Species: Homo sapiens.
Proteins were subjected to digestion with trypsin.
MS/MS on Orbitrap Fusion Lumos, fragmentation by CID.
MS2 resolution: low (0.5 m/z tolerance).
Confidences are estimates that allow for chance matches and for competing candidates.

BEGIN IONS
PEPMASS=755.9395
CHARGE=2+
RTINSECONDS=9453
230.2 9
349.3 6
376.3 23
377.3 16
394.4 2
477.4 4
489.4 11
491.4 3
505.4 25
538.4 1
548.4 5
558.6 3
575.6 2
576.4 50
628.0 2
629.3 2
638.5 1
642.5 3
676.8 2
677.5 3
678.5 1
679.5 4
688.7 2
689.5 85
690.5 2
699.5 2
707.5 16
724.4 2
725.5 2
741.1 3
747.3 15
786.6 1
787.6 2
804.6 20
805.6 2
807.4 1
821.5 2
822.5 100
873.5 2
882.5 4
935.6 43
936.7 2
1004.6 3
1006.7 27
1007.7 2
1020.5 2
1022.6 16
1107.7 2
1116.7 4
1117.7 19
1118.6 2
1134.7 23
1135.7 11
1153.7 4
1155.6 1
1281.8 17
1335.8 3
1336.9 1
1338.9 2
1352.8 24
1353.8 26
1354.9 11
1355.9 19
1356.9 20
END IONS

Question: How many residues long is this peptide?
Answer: 9 residues in total.

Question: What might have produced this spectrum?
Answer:
1) (+229.16)-FQAMDISLK(+229.16) | 0.99

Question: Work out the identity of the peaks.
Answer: a1 = 349.3, y1 = 376.3, b1 = 377.3, a2 = 477.4, y2 = 489.4, b2 = 505.4, a3 = 548.4, y3 or b3 = 576.4, a4 = 679.5, y4 = 689.5, b4 = 707.5, prec-18^2 = 747.3, y5-18 = 786.6, y5 = 804.6, b5 = 822.5, y6 = 935.6, y6+i = 936.7, b7-18 = 1004.6, y7 = 1006.7, y7+i = 1007.7, b7 = 1022.6, a8 = 1107.7, y8-18 = 1116.7, b8-18 or y8-17 = 1117.7, y8 = 1134.7, b8 = 1135.7